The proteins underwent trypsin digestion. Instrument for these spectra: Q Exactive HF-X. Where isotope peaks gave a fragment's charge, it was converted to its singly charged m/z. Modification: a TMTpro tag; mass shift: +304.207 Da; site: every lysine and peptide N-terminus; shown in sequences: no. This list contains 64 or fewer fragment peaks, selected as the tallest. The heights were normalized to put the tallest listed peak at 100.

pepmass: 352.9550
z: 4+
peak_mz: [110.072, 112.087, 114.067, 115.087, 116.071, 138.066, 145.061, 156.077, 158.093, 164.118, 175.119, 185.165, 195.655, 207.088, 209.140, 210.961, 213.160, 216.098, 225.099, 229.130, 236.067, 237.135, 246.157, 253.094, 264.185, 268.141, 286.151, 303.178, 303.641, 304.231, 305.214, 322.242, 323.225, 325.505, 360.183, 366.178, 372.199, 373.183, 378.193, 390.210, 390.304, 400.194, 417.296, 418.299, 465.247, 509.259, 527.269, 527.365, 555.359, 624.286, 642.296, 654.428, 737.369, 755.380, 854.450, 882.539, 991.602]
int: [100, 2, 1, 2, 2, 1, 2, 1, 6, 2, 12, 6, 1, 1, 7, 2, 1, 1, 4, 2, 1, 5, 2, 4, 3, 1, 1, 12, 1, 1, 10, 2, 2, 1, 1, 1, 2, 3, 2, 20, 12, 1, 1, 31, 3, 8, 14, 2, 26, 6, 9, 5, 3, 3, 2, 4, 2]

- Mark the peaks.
  175.119 → y1 +R
246.157 → y2 +A
303.178 → y3 +G
390.210 → y4 +S
527.269 → y5 +H
642.296 → y6 +D
755.380 → y7 +I
378.193 → y7^2+
854.450 → y8 +V
418.299 → b1 +I
555.359 → b2 +H
654.428 → b3 +V
882.539 → b5 +ID
158.093 → y1-NH3
229.130 → y2-NH3
286.151 → y3-NH3
372.199 → y4-H2O
373.183 → y4-NH3
509.259 → y5-H2O
624.286 → y6-H2O
737.369 → y7-H2O
390.304 → a1
527.365 → a2
145.061 → internal SG
185.165 → internal VI-CO
207.088 → internal HS-H2O
209.140 → internal HV-CO
213.160 → internal VI
216.098 → internal SGA
225.099 → internal HS
237.135 → internal HV
253.094 → internal DH
366.178 → internal IDH
465.247 → internal HVID
110.072 → immonium H
112.087 → immonium R-NH3
305.214 → tag ion

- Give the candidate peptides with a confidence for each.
  #1 IHVIDHSGAR (firm, 99%)